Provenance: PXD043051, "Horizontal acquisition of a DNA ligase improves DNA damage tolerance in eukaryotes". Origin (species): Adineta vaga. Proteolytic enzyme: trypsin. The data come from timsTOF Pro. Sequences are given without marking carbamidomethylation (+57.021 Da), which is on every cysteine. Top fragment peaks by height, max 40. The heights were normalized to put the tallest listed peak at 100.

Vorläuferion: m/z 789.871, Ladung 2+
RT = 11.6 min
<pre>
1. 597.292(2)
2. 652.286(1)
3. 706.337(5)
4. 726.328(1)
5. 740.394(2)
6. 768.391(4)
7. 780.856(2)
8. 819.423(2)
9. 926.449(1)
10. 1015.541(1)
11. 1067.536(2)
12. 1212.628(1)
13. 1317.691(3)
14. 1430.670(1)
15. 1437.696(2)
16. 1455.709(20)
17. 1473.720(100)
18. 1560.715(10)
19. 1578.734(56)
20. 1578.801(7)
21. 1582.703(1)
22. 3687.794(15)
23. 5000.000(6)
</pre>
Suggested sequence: EKEEHSIEAYESK
Reliability: probable
Modifications: none | Observed mass: 1577.727 Da
Ion assignments: parent 1578.734; parent-18(2+) 780.856; y(5) 597.292; y(11)-18(2+) 652.286; y(6) 726.328; y(8) 926.449